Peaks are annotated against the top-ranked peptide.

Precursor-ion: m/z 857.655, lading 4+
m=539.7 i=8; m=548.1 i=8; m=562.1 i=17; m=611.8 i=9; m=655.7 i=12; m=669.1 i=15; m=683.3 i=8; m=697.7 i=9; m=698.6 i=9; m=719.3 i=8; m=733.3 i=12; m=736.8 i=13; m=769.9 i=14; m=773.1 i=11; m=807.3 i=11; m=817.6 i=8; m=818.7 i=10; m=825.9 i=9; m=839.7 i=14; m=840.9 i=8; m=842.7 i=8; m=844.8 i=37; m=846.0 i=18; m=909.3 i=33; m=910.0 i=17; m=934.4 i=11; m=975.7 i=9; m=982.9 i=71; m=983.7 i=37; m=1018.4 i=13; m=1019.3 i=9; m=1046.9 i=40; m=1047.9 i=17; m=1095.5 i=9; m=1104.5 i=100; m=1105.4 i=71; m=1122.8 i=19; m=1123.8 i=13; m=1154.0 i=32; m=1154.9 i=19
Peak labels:
  844.8 y15²⁺
  909.3 y16²⁺
  982.9 y17²⁺
  1018.4 y18²⁺
  1046.9 y19²⁺
  1154.0 y21²⁺
  562.1 b10²⁺
  669.1 b12²⁺
  697.7 b13²⁺
Plausible peptides:
1. VALHGGYYNFVDGAFEYW[Dioxidation]TFGADGKPGEISK (outside chance, 30%)
Precursor neutral mass: 3426.591 Da

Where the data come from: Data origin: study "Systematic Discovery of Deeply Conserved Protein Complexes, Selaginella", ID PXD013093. The sample originates from Selaginella moellendorffii. Conditions of this sample: run type: fraction series; material: green tissue; extract: native protein extract, size exclusion chromatography; fraction: SEC fraction 04. Peptides were generated by digestion with trypsin. Source instrument: Orbitrap Fusion Lumos. MS2 resolution: low (0.5 m/z tolerance).